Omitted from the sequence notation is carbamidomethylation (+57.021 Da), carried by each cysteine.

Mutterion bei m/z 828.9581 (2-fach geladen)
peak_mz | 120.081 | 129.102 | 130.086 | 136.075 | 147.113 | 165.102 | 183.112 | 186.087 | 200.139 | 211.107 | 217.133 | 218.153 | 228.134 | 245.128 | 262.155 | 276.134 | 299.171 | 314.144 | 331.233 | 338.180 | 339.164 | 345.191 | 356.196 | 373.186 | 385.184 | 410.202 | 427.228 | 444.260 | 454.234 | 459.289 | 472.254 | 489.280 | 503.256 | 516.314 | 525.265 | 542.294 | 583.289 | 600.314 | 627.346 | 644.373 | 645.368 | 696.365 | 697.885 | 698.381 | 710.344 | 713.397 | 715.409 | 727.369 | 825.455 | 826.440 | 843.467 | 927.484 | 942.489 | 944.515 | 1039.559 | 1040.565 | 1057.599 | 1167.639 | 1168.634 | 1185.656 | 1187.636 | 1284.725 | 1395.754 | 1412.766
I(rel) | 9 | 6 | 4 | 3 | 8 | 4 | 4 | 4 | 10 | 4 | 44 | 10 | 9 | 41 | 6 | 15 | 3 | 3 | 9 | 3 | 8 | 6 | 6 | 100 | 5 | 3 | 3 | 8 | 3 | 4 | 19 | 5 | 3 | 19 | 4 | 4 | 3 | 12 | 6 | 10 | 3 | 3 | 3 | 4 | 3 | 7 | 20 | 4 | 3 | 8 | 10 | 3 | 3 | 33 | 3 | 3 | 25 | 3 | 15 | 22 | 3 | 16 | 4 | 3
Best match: PFQVQLTQAQGQLAK
Est. probability: 0.99
Lower-ranked matches: none close
PTMs: none; Precursor mass error: +1.3 ppm; Explained intensity: 87%; Backbone bonds with an ion: 13 of 14; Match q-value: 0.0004; Neutral mass: 1655.902 Da; Order taken from the database: P1-F2
Matched peaks: 120.081 (Imm-F), 129.102 (y1-H2O), 130.086 (y1-NH3), 147.113 (y1), 186.087 (int QG), 200.139 (y2-H2O), 217.133 (a2), 218.153 (y2), 228.134 (int QV), 245.128 (b2), 276.134 (int FQ), 299.171 (int GQL), 314.144 (int QGQ), 331.233 (y3), 345.191 (a3), 373.186 (b3), 385.184 (int QAQG), 427.228 (int QGQL), 444.260 (a4), 459.289 (y4), 472.254 (b4), 516.314 (y5), 583.289 (b5-NH3), 600.314 (b5), 627.346 (y6-NH3), 644.373 (y6), 696.365 (b6-NH3), 697.885 (y13-H2O++), 698.381 (y7-NH3), 713.397 (b6), 715.409 (y7), 826.440 (y8-NH3), 843.467 (y8), 927.484 (y9-NH3), 944.515 (y9), 1040.565 (y10-NH3), 1057.599 (y10), 1167.639 (y11-H2O), 1168.634 (y11-NH3), 1185.656 (y11), 1284.725 (y12), 1395.754 (y13-NH3)

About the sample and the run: Protease for the digest: trypsin. Fragmentation: HCD; instrument: Q Exactive.